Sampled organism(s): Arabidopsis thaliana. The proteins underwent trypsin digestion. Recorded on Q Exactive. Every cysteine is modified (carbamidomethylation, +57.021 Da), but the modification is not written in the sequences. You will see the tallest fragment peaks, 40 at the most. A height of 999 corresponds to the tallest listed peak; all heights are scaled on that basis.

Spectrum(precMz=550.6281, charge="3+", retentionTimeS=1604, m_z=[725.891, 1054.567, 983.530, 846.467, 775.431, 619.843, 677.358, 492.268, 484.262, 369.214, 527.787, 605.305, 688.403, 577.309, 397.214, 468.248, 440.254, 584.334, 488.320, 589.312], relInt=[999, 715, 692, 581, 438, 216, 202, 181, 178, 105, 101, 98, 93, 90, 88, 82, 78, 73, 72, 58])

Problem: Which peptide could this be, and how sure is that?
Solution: AQPDAIAHASAEIISR 0.99

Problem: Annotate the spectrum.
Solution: {"y4": 488.320, "y6": 688.403, "y7": 775.431, "y8": 846.467, "y9": 983.530, "y9 2+": 492.268, "y10": 1054.567, "y10 2+": 527.787, "y11 2+": 584.334, "y12 2+": 619.843, "y13 2+": 677.358, "y14 2+": 725.891, "y14 3+": 484.262, "internal-PDAIA": 468.248, "internal-PDAIAH": 605.305}